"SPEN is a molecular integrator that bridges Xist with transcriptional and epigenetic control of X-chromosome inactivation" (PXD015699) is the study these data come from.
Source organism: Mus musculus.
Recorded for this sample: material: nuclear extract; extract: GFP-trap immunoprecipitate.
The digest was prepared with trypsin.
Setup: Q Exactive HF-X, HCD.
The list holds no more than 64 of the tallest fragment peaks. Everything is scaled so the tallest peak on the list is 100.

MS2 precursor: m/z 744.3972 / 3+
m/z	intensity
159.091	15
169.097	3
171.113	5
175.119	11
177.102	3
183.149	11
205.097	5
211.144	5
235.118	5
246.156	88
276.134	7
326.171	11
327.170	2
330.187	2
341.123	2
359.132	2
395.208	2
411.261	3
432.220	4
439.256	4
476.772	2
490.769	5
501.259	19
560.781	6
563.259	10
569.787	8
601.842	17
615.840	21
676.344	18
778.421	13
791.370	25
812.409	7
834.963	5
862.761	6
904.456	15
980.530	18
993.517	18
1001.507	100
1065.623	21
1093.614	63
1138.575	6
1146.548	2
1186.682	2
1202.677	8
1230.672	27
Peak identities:
175.119  y1 +R
246.156  y2 +A
432.220  y4 +AD
563.259  y5 +M
676.344  y6 +I
791.370  y7 +D
904.456  y8 +L
1001.507  y9 +P
501.259  y9(2+)
1138.575  y10 +H
569.787  y10(2+)
171.113  b2 +IG
980.530  b10
490.769  b10(2+)
1093.614  b11 +L
1230.672  b12 +H
615.840  b12(2+)
778.421  b15(2+) +PLD
834.963  b16(2+) +I
993.517  b19(2+) +MAD
560.781  y10-H2O(2+)
1065.623  a11
1202.677  a12
169.097  internal-PA
183.149  internal-PL-CO
211.144  internal-PL
235.118  internal-HP
326.171  internal-PLD
439.256  internal-PLDI
First choice: IGSPGRPFPALHPLDIMADAR (prob. 99%)
Mods: none | Precursor mass error: +0.8 ppm | Backbone bonds with an ion: 11 of 20 | Protein: Nuclear receptor corepressor 2 (Ncor2, Q9WU42) | Position in protein: 1447-1467 | Specificity: one end was not made by the enzyme | Residues whose order the peaks leave open: I1-G2, S3-A10, A18-D19